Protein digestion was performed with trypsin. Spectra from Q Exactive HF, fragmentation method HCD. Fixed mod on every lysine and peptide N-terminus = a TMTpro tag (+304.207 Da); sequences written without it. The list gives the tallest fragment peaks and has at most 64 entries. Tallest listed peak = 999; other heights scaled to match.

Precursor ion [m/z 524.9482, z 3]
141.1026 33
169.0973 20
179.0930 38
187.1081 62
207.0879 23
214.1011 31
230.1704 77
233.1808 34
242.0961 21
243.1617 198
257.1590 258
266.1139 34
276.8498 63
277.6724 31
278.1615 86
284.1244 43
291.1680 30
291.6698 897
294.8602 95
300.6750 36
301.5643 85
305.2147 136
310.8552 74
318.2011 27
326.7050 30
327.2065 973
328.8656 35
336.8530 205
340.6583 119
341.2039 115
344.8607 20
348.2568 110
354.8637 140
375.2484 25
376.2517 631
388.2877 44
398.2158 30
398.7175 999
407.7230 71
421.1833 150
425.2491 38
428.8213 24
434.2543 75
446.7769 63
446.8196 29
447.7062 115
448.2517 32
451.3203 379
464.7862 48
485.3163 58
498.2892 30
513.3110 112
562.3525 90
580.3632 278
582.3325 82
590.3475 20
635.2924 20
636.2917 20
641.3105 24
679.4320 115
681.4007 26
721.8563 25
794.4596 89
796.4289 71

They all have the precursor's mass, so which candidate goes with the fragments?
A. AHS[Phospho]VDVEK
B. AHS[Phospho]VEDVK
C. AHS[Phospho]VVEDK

Best fit: A
Ion types: b and y; matched: 9 for A, 6 for B and 6 for C.

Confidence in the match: near certain, 99%
Peak annotations: 257.1590 is b2(2+) | 291.6698 is b3-H3PO4(2+) | 305.2147 is intact tag | 340.6583 is b3(2+) | 341.2039 is b4-H3PO4(2+) | 348.2568 is a1 | 376.2517 is b1 | 398.7175 is b5-H3PO4(2+) | 447.7062 is b5(2+) | 448.2517 is b6-H3PO4(2+) | 451.3203 is y1 | 485.3163 is a2 | 513.3110 is b2 | 562.3525 is y2-H2O | 580.3632 is y2 | 582.3325 is b3-H3PO4 | 679.4320 is y3 | 681.4007 is b4-H3PO4 | 794.4596 is y4 | 796.4289 is b5-H3PO4